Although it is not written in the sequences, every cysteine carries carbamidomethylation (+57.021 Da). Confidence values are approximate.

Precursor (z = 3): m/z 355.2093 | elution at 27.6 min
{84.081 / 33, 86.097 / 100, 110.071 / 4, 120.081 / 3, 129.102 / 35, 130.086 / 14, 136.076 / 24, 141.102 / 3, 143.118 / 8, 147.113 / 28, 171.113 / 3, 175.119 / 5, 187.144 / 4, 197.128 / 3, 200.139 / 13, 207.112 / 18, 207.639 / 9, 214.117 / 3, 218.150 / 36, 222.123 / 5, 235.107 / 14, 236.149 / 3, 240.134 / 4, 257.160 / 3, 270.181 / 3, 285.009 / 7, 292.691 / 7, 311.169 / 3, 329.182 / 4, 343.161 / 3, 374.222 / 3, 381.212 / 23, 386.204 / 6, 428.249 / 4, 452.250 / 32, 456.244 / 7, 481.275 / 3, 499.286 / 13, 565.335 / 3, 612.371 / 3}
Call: AKEIGLAYAK - high, 98%
Modified residues: none | Molecular formula: C49H82N12O14 | Mass error: -1.2 ppm | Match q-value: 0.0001 | Neutral mass: 1062.606 Da | Order taken from the database: A1-K2, I4-G5
Interpreted peaks:
{84.081 / 33 immonium K-NH3, 86.097 / 100 immonium L/I, 110.071 / 4 n/a, 120.081 / 3 n/a, 129.102 / 35 y1-H2O, 130.086 / 14 y1-NH3, 136.076 / 24 immonium Y, 141.102 / 3 n/a, 143.118 / 8 int. IG-CO, 147.113 / 28 y1, 171.113 / 3 int. IG, 175.119 / 5 n/a, 187.144 / 4 n/a, 197.128 / 3 n/a, 200.139 / 13 b2, 207.112 / 18 int. AY-CO, 207.639 / 9 n/a, 214.117 / 3 n/a, 218.150 / 36 y2, 222.123 / 5 n/a, 235.107 / 14 int. AY, 236.149 / 3 n/a, 240.134 / 4 n/a, 257.160 / 3 n/a, 270.181 / 3 n/a, 285.009 / 7 n/a, 292.691 / 7 n/a, 311.169 / 3 b3-H2O, 329.182 / 4 b3, 343.161 / 3 n/a, 374.222 / 3 n/a, 381.212 / 23 y3, 386.204 / 6 n/a, 428.249 / 4 int. KEIG, 452.250 / 32 y4, 456.244 / 7 n/a, 481.275 / 3 b5-H2O, 499.286 / 13 b5, 565.335 / 3 y5, 612.371 / 3 b6}

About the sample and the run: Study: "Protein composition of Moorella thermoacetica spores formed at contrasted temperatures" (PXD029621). The biological material was derived from Moorella thermoacetica ATCC 39073. The protease here was trypsin. The spectra come from Exactive Plus, and fragmentation was by HCD.